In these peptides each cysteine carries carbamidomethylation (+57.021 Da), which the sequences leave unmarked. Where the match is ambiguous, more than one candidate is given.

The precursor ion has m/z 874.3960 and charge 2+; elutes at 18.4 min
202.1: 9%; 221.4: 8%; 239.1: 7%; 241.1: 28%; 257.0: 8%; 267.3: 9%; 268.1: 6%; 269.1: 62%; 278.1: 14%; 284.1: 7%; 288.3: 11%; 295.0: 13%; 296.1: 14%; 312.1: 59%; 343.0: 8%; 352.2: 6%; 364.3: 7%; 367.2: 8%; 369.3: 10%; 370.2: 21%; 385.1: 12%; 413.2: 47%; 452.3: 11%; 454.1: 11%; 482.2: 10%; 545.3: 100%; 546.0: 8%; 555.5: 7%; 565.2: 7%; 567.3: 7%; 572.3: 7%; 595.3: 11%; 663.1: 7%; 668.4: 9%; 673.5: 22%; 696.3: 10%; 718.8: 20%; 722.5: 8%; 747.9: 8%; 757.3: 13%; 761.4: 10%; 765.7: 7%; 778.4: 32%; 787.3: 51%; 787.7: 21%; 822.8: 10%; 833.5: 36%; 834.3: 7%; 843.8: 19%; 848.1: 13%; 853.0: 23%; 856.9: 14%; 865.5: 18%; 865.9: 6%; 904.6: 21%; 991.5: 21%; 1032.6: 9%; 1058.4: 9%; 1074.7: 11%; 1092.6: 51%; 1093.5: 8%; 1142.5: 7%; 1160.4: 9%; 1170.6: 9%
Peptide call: (carb)-MHTGGETSACKPSSVR
Estimated confidence: probable, 85%
Competing matches: none
Modified residues: carbamylation on the N-terminus
Elemental formula: C68H114N24O26S2
Bond coverage: 8 of 15
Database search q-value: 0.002
Protein's organism: Homo sapiens
Precursor neutral mass: 1746.777 Da
Annotation:
* 545.3 = y5+
* 673.5 = y6+ +K
* 833.5 = y7+ +C
* 904.6 = y8+ +A
* 991.5 = y9+ +S
* 1092.6 = y10+ +T
* 668.4 = y13++ +GGE
* 718.8 = y14++ +T
* 312.1 = b2+ +(carb)-MH
* 413.2 = b3+ +T
* 757.3 = b7+
* 452.3 = b4-H2O+
* 284.1 = a2+
* 385.1 = a3+
* 778.4 = y15-H2O++ or b15-H2O++
* 787.3 = y15++ or b15++
* 865.5 = p-H2O++
* 834.3 = y7+ 13C
* 1093.5 = y10+ 13C

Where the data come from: This one is from Homo sapiens. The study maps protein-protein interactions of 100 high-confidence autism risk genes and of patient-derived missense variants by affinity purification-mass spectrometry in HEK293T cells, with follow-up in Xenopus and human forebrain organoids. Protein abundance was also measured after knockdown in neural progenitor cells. Sample details: method: Orbitrap Fusion Lumos, label-free. For digestion, trypsin was used. These are HCD spectra. Fragment m/z values are accurate only to about 0.5.